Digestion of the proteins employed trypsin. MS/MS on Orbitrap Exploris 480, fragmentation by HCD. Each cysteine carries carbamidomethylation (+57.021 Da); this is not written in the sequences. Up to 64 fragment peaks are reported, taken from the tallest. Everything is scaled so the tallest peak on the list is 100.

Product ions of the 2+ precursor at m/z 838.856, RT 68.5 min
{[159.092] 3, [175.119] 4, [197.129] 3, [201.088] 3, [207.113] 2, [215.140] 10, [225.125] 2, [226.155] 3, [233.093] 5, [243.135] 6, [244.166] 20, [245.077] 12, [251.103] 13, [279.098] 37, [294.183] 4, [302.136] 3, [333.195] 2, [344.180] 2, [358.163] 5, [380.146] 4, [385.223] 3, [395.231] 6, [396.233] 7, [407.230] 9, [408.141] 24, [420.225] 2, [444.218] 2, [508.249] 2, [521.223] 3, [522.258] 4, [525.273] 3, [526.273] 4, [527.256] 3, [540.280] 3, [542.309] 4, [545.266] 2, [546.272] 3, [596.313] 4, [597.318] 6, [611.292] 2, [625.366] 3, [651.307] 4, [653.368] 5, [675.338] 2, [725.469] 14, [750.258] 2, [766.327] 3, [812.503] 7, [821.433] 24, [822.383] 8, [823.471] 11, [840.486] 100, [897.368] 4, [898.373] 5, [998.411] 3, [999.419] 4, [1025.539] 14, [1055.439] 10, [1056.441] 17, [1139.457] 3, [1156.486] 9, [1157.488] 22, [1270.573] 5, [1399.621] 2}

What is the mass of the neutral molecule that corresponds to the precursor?
1675.697 Da, the result of (m/z minus 1.00728) times 2.

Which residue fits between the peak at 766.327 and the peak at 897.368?
The gap is 131.041, which matches methionine (M), residue mass 131.040.

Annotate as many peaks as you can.
- y2 +PK, 244.166
- y3 +Y, 407.230
- y4 +D, 522.258
- y6 +DE, 766.327
- y7 +M, 897.368
- y8 +T, 998.411
- y9 +G, 1055.439
- y10 +T, 1156.486
- b2 +YD, 279.098
- b3 +E, 408.141
- b4 +L, 521.223
- y2-H2O, 226.155
- y10-NH3, 1139.457
- a2, 251.103
- a3, 380.146
- ELT internal, 344.180
- DEL internal, 358.163

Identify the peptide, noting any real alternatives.
YDELTGTMDEDYPK 99%

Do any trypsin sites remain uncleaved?
Missed cleavages: none.